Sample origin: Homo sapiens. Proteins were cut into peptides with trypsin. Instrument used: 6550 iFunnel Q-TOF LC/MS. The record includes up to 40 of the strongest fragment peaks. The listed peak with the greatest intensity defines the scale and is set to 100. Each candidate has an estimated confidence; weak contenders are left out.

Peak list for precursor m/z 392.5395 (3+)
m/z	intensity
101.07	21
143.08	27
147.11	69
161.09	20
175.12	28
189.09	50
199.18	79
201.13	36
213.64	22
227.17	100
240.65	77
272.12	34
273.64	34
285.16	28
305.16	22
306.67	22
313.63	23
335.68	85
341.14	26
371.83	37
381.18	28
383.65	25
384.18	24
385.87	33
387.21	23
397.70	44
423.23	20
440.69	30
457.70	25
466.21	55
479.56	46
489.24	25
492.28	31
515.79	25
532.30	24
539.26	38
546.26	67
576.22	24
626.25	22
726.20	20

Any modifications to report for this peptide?
No.

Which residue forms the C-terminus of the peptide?
Arginine, written R.

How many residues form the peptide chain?
11 residues long.

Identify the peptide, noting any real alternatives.
- IISTTNGGQER (confidence 99%)

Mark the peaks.
175.12 [y1], 489.24 [y4], 546.26 [y5], 273.64 [y5 2+], 381.18 [y7 2+], 227.17 [b2], 466.21 [y9-H2O 2+], 199.18 [a2], 101.07 [Q immonium]

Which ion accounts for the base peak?
m/z 227.17 is b2: the first 2 residues (II), charge 1+.

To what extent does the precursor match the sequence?
A theoretical m/z of 392.5387 puts the error at +2.1 ppm.